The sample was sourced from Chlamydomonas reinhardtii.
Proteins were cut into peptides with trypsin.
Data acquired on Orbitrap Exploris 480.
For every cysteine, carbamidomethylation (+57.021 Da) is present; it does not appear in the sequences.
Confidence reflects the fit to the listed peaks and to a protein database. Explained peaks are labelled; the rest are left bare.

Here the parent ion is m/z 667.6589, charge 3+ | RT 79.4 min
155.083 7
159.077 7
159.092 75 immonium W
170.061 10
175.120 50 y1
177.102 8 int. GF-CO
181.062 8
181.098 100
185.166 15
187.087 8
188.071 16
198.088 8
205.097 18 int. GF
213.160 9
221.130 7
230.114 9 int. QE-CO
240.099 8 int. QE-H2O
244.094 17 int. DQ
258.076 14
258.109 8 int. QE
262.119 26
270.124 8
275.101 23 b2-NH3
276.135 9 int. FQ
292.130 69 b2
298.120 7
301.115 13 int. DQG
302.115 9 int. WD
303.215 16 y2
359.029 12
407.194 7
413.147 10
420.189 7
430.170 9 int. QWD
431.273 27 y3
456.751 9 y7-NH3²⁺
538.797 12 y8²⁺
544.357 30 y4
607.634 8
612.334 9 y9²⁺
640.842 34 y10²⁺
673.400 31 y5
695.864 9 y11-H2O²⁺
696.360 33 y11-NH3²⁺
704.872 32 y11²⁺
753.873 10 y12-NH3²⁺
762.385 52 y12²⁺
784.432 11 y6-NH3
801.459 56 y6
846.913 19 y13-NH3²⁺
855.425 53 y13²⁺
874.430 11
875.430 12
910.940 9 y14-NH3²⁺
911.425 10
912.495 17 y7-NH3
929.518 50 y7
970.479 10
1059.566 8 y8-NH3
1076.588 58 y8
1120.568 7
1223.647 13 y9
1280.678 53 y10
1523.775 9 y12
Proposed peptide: YQWDQGFFQQEIQKR
Conf.: secure, 99%
Could also be: nothing close
Chemical formula: C92H129N25O26
Monoisotopic mass: 1999.9541 Da
Error: +0.4 ppm
Cleavages seen: 13 of 14
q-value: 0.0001
From protein: Photosystem II CP47 reaction center protein (psbB, P37255)
Order not fixed by the main ion series: Y1-Q2